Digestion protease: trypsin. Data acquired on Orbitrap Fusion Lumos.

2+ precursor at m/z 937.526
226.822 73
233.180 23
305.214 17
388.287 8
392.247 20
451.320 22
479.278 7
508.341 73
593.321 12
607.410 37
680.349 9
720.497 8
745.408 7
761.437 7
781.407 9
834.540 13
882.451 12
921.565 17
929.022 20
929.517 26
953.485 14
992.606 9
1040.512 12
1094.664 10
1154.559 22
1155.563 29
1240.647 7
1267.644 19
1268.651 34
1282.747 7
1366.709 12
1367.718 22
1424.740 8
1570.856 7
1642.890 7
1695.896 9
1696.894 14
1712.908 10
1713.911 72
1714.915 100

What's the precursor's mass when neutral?
In daltons, 1873.037, from (m/z − 1.00728) × 2.

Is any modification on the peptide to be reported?
Yes, this peptide has a TMTpro tag on the N-terminus and a TMTpro tag on K13.

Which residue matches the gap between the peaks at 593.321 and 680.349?
A gap of 87.028 fits serine (S), residue mass 87.032.

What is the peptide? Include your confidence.
[+304.2071]-SSNSTTASNIVGK[+304.2071]
Confidence in the match: 99%
Could also be: -

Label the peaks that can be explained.
mz,ion
305.214,whole tag
392.247,b_1
451.320,y_1
479.278,b_2
508.341,y_2
593.321,b_3
607.410,y_3
680.349,b_4
720.497,y_4
781.407,b_5
834.540,y_5
882.451,b_6
921.565,y_6
929.022,parent-17(2+)
929.517,parent-17(2+) M+1
953.485,b_7
992.606,y_7
1040.512,b_8
1154.559,b_9
1155.563,b_9 M+1
1267.644,b_10
1366.709,b_11

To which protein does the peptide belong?
YkuD domain-containing protein (Bd1176, Q6MNR2), residues 68 to 80.

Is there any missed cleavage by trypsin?
No.

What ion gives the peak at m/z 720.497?
m/z 720.497 is identified as y_4, representing the last 4 residues (IVGK), charge 1+.